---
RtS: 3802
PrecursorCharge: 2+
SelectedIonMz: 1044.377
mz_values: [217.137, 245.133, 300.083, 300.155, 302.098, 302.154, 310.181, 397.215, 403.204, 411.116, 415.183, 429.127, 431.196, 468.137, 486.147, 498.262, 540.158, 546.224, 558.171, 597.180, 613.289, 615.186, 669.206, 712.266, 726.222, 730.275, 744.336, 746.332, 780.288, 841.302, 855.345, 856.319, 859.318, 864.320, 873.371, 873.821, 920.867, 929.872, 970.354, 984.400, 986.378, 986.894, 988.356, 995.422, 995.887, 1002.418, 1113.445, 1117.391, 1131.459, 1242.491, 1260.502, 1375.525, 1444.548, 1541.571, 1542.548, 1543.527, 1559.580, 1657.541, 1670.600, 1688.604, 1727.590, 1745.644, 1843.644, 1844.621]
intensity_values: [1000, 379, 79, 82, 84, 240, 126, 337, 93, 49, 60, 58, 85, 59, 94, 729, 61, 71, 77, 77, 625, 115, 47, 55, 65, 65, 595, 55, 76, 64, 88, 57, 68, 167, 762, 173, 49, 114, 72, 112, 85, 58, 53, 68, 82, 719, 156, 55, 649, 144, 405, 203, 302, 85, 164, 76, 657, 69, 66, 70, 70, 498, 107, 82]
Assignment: MLGEDS(+79.97)DEEEEMDTSER(+6.02) (secure, 99%)
Calculated mass: 2086.7328 Da | Share of listed intensity explained: 79% | Bonds covered: 14 of 16 | From protein: Kanadaptin (SLC4A1AP, Q9BWU0) | Position in protein: 253-269 | Observed mass: 2086.739 Da
Assignments:
217.137 a2
245.133 b2
300.155 int(LGE)
302.098 int(GED)
302.154 b3
310.181 y2
397.215 y3
403.204 a4
415.183 int(LGED)
431.196 b4
498.262 y4
546.224 b5
613.289 y5
730.275 b7-H3PO4
744.336 y6
780.288 y13-H3PO4++
859.318 b8-H3PO4
873.371 y7
929.872 y16-H3PO4++
984.400 y8-H2O
988.356 b9-H3PO4
1002.418 y8
1113.445 y9-H2O
1117.391 b10-H3PO4
1131.459 y9
1242.491 y10-H2O
1260.502 y10
1375.525 y11
1444.548 y12-H3PO4
1559.580 y13-H3PO4
1657.541 y13
1688.604 y14-H3PO4
1745.644 y15-H3PO4

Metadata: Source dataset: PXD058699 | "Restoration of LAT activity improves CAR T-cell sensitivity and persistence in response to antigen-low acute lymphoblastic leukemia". Sample origin: Homo sapiens. Experimental condition: strain: Jurkat (CD22BBz CAR clone) co-incubated with NALM6; material: cells; time: 15 min co-incubation; extract: phosphopeptides (TiO2 and Fe-NTA enrichment); fraction: high pH fraction 6. Enzymatic digestion was performed using trypsin. Acquisition: HCD on Q Exactive HF-X.